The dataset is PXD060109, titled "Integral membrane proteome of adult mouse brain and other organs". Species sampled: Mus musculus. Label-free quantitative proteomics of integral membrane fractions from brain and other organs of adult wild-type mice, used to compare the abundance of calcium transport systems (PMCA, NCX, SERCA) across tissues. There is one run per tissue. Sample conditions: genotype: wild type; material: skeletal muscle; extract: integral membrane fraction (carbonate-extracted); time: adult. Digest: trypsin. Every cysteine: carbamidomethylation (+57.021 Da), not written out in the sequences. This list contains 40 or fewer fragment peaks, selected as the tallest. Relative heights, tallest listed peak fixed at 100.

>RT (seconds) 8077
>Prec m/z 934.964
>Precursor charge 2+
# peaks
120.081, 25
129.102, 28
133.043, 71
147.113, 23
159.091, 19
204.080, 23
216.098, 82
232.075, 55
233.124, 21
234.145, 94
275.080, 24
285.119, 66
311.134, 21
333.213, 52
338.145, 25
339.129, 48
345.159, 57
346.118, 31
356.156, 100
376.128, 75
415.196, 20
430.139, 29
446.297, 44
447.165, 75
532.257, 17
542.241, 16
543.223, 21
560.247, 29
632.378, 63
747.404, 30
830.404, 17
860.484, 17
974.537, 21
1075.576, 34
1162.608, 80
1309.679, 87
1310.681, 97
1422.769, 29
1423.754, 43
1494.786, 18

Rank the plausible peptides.
TNCALFSTNLDWLVSK
Assignment confidence: 99%

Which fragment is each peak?
1310.681 -> y11 M+1 | 234.145 -> y2 | 1309.679 -> y11 | 216.098 -> b2 | 1162.608 -> y10 | 376.128 -> b3 | 447.165 -> b4 | 133.043 -> imm. C(cam) | 632.378 -> y5 | 345.159 -> internal CAL | 232.075 -> internal CA | 333.213 -> y3 | 446.297 -> y4 | 1075.576 -> y9 | 346.118 -> internal NCA | 747.404 -> y6 | 430.139 -> b4-NH3 | 1422.769 -> y12 | 560.247 -> b5 | 129.102 -> y1-H2O | 120.081 -> imm. F | 275.080 -> internal NC | 204.080 -> internal CA-CO | 147.113 -> y1 | 543.223 -> b5-NH3 | 974.537 -> y8 | 415.196 -> internal LDW | 159.091 -> imm. W | 532.257 -> a5 | 860.484 -> y7 | 542.241 -> b5-H2O

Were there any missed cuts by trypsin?
Missed sites: 0.

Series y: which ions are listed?
y1, y2, y3, y4, y5, y6, y7, y8, y9, y10, y11 and y12.

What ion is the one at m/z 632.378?
The ion at m/z 632.378 is y5, corresponding to the last 5 residues (WLVSK), charge 1+.